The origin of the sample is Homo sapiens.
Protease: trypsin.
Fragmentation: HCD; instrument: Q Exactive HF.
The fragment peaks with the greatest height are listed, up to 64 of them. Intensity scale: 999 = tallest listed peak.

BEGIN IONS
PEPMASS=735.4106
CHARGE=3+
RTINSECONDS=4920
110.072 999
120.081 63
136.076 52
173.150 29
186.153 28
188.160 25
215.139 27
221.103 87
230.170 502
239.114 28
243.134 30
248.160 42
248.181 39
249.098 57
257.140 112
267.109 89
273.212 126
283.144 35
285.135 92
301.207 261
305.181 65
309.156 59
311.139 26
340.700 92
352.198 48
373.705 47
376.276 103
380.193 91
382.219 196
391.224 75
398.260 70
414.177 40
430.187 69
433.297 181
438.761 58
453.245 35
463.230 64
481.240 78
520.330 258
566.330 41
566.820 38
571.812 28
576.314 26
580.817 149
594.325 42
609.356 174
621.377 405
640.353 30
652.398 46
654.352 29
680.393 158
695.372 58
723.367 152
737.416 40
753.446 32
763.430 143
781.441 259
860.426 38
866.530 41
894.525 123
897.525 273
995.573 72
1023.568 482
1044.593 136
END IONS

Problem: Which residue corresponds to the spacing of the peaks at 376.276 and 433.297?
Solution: Gap of 57.021 observed, consistent with residue mass 57.021 for glycine (G).

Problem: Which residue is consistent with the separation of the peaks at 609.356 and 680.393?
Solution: The observed gap, 71.037, agrees with the residue mass of alanine (A), 71.037.

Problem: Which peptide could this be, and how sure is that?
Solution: (+229.16)-APPNATLEHFYLTSGK(+229.16)
Posterior probability: 0.99

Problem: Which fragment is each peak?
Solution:
110.072,immonium H
120.081,immonium F
136.076,immonium Y
215.139,internal TL
230.170,whole tag
239.114,internal EH-CO
243.134,internal LE
249.098,internal EH-H2O
257.140,internal HF-CO
267.109,internal EH
273.212,a1
283.144,internal FY-CO
285.135,internal HF
301.207,b1
309.156,internal PPN
311.139,internal FY
376.276,y1
380.193,internal LEH
398.260,b2
414.177,internal EHF
433.297,y2
481.240,internal TLEH
520.330,y3
571.812,b9-H2O(2+)
580.817,b9(2+)
594.325,internal PPNATL
609.356,b4
621.377,y4
652.398,a5
654.352,b10(2+)
680.393,b5
753.446,a6
763.430,b6-H2O
781.441,b6
866.530,a7
894.525,b7
897.525,y6
995.573,a8
1023.568,b8
1044.593,y7

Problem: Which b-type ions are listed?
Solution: b1, b2, b4, b5, b6, b7, b8, b9 and b10.